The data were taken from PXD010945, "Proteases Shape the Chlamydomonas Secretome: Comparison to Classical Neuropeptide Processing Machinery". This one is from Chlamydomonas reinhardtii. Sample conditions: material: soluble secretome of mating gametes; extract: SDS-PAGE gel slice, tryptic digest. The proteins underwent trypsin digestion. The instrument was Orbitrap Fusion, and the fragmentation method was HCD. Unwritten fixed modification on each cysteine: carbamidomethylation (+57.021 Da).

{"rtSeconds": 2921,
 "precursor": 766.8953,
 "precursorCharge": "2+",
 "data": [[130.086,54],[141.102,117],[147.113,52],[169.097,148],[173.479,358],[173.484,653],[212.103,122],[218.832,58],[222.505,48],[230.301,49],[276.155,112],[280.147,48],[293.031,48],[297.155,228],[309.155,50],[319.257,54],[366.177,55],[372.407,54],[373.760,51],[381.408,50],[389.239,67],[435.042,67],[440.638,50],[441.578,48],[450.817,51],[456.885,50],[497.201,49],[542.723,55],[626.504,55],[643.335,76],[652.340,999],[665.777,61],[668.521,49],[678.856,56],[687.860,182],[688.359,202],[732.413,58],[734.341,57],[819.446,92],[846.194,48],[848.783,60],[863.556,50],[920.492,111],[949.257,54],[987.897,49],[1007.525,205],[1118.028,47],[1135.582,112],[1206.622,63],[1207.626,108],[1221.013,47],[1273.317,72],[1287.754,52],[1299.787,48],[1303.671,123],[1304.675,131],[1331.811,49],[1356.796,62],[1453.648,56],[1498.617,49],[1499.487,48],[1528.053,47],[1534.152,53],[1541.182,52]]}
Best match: ASAPAQSTSTELIEK - confident
PTMs: none
Formula: C64H109N17O26
Mass error: +2.0 ppm
From protein: Protein phosphatase (CHLRE_06g257850v5, A0A2K3DMI8)
Location: 18-32
Taxon: Chlamydomonas reinhardtii
Measured neutral mass: 1531.776 Da
Stretches of unproven order: A1-S2, T10-L12
Ions assigned:
y1-NH3 130.09
y1 147.11
b3-H2O 212.10
y2 276.16
int(PAQ) 297.16
b4-H2O 309.16
y3 389.24
y12-H2O++ 643.34
y12++ 652.34
y13-H2O++ 678.86
y13++ 687.86
y13++ M+1 688.36
y6 732.41
y7 819.45
y8 920.49
y9 1007.53
y10 1135.58
y11 1206.62
y12 1303.67
y12 M+1 1304.68